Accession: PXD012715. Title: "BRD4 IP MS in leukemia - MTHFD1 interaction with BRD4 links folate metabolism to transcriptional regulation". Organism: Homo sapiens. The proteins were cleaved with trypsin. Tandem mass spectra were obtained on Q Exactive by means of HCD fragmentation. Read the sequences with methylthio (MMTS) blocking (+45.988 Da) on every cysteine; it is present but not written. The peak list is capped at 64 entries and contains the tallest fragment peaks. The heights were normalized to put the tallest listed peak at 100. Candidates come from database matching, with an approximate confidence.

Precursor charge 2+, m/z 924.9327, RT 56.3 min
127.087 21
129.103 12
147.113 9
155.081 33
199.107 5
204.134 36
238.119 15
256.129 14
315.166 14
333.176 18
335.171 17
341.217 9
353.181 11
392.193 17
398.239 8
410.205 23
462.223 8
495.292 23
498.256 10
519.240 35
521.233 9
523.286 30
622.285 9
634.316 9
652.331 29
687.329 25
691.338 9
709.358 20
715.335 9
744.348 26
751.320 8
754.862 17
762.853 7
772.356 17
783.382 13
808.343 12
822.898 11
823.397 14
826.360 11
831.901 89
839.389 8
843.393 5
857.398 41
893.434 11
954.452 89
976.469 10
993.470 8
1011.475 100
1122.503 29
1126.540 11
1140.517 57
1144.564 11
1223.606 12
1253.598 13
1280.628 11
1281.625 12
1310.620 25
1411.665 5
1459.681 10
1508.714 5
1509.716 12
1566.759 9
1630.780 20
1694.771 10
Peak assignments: no ion series assigned
Call: no reliable match
Precursor neutral mass: 1847.851 Da